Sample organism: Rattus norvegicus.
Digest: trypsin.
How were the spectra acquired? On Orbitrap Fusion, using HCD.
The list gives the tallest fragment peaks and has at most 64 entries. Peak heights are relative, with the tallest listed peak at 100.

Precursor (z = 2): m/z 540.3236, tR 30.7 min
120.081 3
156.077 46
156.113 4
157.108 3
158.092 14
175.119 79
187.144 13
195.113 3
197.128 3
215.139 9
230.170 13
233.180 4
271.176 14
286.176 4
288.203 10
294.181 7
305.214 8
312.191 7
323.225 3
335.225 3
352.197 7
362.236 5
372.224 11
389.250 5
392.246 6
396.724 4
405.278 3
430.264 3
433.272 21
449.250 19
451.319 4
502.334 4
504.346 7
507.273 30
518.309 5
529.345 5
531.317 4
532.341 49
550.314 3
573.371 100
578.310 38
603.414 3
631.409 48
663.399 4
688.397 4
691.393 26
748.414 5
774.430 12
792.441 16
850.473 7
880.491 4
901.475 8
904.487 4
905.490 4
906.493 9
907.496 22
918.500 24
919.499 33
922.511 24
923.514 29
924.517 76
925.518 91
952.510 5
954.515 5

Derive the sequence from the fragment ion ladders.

A neutral mass of 1078.633 Da follows from the precursor at m/z 540.3236 with charge 2+.

Reading from the C-terminal end, the y series starts at water plus a proton (19.018):
y1 175.119: +156.101 = R
y2 288.203: +113.084 = L/I
y3 389.250: +101.047 = T
y4 502.334: +113.084 = L/I
y5 573.371: +71.037 = A
y6 688.397: +115.026 = D
Between the last y ion and the whole peptide (MH+): 391.24 = S with the terminal +304.21

b ions, from the N-terminus, starting at a proton (1.007):
b1 392.246: +391.239 = S with the terminal +304.21
b2 507.273: +115.027 = D
b3 578.310: +71.037 = A
b4 691.393: +113.083 = L/I
b5 792.441: +101.048 = T
MH+ - H2O - last b ion: 269.19 = a mass that would fit L/I + R

The match is the peptide (tmtpro)-SDALTLR. Its calculated mass is 1078.631 Da. The ladders do not distinguish L from I.

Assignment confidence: confident
Assigned peaks: 157.11: y1-H2O, 158.09: y1-NH3, 175.12: y1, 271.18: y2-NH3, 286.18: internal-ALT, 288.20: y2, 305.21: cleaved tag, 372.22: y3-NH3, 389.25: y3, 392.25: b1, 502.33: y4, 507.27: b2, 531.32: precursor-H2O++, 550.31: a3, 573.37: y5, 578.31: b3, 663.40: a4, 688.40: y6, 691.39: b4, 774.43: b5-H2O, 792.44: b5